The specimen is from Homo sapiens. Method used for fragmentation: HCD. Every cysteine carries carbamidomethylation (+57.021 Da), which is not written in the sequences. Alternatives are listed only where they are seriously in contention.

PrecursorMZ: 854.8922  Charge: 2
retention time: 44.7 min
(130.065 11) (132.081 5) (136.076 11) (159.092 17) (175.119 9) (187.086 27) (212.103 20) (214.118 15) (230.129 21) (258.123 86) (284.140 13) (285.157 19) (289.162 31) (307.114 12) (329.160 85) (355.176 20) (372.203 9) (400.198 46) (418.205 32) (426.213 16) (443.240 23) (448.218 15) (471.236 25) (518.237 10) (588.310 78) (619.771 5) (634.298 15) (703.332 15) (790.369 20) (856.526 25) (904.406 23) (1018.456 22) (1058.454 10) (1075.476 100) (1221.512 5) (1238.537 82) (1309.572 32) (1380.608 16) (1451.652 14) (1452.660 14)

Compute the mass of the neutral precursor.
1707.770 Da = 2 × (m/z − 1.00728).

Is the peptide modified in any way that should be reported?
No reportable modification.

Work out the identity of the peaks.
136.08 [imm. Y] | 159.09 [imm. W] | 175.12 [y1] | 214.12 [internal AAA] | 230.13 [a2] | 258.12 [b2] | 289.16 [y2] | 329.16 [b3] | 372.20 [a4] | 400.20 [b4] | 418.21 [y3] | 443.24 [a5] | 471.24 [b5] | 588.31 [y5] | 619.77 [y11++] | 634.30 [b6] | 703.33 [y6] | 790.37 [y7] | 904.41 [y8] | 1018.46 [y9] | 1058.45 [y10-NH3] | 1075.48 [y10] | 1221.51 [y11-NH3] | 1238.54 [y11] | 1309.57 [y12] | 1380.61 [y13] | 1451.65 [y14] | 1452.66 [y14 iso1]

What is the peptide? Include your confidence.
AWAAAYGNNSDGIENR
Assignment confidence: 99%

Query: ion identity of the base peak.
m/z: 1075.476 | Ion: y10 | Description: the last 10 residues (GNNSDGIENR), charge 1+

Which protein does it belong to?
Zinc finger Y-chromosomal protein (ZFY, P08048), residues 355 to 370; number of other genes with the same peptide: 1.

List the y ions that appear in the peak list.
y1, y2, y3, y5, y6, y7, y8, y9, y10, y11, y12, y13 and y14.